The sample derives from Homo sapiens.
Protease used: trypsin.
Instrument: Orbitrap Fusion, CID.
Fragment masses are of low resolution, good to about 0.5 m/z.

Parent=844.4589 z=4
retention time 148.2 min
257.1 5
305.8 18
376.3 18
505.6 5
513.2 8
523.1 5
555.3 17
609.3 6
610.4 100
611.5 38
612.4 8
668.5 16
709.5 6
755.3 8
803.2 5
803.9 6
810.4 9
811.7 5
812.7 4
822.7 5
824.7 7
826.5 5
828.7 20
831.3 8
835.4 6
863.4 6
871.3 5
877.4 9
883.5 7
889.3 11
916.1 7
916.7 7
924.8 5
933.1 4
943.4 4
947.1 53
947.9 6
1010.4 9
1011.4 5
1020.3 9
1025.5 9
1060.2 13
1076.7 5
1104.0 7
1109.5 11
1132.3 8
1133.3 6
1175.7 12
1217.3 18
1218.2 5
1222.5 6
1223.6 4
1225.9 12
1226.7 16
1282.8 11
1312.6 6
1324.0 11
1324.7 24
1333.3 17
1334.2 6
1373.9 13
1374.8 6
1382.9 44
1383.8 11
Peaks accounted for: y1 = 376.3 | y2(2+) = 257.1 | y3 = 610.4 | y3(2+) = 305.8 | y4 = 709.5 | y5 = 810.4 | y15(2+) = 933.1 | y17(2+) = 1020.3 | y18(2+) = 1076.7 | b6 = 863.4 | b7 = 1010.4 | b8 = 1109.5 | b8(2+) = 555.3 | b9 = 1222.5 | b10(2+) = 668.5 | b15(2+) = 947.1 | b17(2+) = 1060.2 | b19(2+) = 1132.3 | b20(2+) = 1175.7 | b21(2+) = 1225.9 | b22(2+) = 1282.8 | b23(2+) = 1333.3 | b24(2+) = 1382.9 | b21-H2O(2+) = 1217.3 | b24-H2O(2+) = 1373.9 | a6 = 835.4 | y3 13C = 611.5 | b7 13C = 1011.4 | b9 13C = 1223.6
Putative IDs: {"[+229.1629]-ENEGFGFVIISSLNRPESGSTITVPHK[+229.1629] picked at isotope +1": "good"}
PTMs: a TMT 6/10/11-plex tag on the N-terminus and a TMT 6/10/11-plex tag on K27; Chemical formula: C145[13C]8H243N37[15N]2O46; Theoretical neutral mass: 3372.8083 Da; Share of listed intensity explained: 65%; Species: Homo sapiens; Neutral mass: 3373.806 Da (M+1 peak)